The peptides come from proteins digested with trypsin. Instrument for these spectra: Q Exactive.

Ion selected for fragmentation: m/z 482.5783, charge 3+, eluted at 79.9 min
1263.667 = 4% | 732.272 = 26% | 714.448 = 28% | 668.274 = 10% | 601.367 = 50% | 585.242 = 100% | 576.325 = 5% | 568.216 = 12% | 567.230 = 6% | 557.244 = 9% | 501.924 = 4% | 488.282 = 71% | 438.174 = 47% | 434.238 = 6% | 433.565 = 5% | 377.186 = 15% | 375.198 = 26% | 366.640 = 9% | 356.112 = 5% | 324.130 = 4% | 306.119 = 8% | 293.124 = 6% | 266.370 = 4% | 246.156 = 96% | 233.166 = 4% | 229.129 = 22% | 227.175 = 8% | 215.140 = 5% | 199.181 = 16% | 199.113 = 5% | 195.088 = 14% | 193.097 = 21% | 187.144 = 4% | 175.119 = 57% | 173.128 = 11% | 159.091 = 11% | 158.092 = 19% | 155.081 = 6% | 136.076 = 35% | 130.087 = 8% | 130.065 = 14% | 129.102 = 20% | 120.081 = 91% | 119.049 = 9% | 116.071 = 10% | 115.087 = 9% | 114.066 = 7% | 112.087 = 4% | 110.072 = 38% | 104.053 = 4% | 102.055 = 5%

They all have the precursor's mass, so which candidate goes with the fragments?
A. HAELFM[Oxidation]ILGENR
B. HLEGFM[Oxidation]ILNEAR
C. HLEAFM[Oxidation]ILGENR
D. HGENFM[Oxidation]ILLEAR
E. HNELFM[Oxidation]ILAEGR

Candidate D. Matched ions (b and y): 1 for A, 3 for B, 1 for C, 13 for D and 1 for E.

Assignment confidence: 99%
Matched peaks: y1 at 175.119 | y2 at 246.156 | y3 at 375.198 | y4 at 488.282 | y5 at 601.367 | y6 at 714.448 | b2 at 195.088 | b3 at 324.130 | b4 at 438.174 | b5 at 585.242 | b5^2 at 293.124 | b6 at 732.272 | b6^2 at 366.640 | y1-NH3 at 158.092 | y2-NH3 at 229.129 | b3-H2O at 306.119 | b5-H2O at 567.230 | b5-NH3 at 568.216 | b6-CH4SO at 668.274 | a5 at 557.244 | int. IL-CO at 199.181 | int. IL at 227.175 | E immonium at 102.055 | M immonium at 104.053 | H immonium at 110.072 | R-NH3 immonium at 112.087 | F immonium at 120.081